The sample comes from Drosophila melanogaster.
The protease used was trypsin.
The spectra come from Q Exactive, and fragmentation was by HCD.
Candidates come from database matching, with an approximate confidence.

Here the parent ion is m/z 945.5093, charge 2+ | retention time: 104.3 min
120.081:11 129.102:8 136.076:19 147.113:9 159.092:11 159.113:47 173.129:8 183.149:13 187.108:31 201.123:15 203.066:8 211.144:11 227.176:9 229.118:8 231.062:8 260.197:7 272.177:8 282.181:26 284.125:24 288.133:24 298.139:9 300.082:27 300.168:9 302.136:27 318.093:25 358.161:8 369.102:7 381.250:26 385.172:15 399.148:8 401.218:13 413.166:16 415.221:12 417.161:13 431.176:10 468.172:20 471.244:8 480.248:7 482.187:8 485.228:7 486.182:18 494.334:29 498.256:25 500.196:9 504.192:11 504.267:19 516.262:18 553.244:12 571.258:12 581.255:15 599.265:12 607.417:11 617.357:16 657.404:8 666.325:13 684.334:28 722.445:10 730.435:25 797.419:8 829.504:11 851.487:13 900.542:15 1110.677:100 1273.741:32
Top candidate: SVDDSLYPIAVLIDELK
Confidence in the match: 99%
Also possible: n/a
Modified residues: none
Molecular formula: C86H140N18O29
Calculated monoisotopic mass: 1889.0034 Da
Error: +0.4 ppm
Bonds covered: 13 of 16
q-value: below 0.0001
Protein's organism: Drosophila melanogaster
Neutral mass: 1889.004 Da
Residues the ladder does not order: S1-V2, P8-I9, D14-E15
Fragment assignments: 1110.677 (y10) | 159.113 (a2) | 1273.741 (y11) | 187.108 (b2) | 494.334 (internal PIAVL) | 300.082 (internal DDS-H2O) | 302.136 (b3) | 381.250 (internal PIAV) | 282.181 (internal PIA) | 730.435 (y6) | 318.093 (internal DDS) | 284.125 (b3-H2O) | 136.076 (Y immonium) | 504.267 (y4) | 486.182 (b5-H2O) | 617.357 (y5) | 900.542 (y8) | 201.123 (internal SL) | 417.161 (b4) | 183.149 (internal PI-CO) | 599.265 (b6-H2O) | 607.417 (internal PIAVLI) | 829.504 (y7) | 504.192 (b5) | 211.144 (internal PI) | 431.176 (internal DDSL) | 227.176 (internal LI) | 147.113 (y1) | 203.066 (internal DS) | 399.148 (b4-H2O) | 358.161 (internal IDE) | 173.129 (internal SL-CO) | 231.062 (internal DD) | 129.102 (y1-H2O) | 471.244 (internal LIDE) | 229.118 (internal ID) | 260.197 (y2)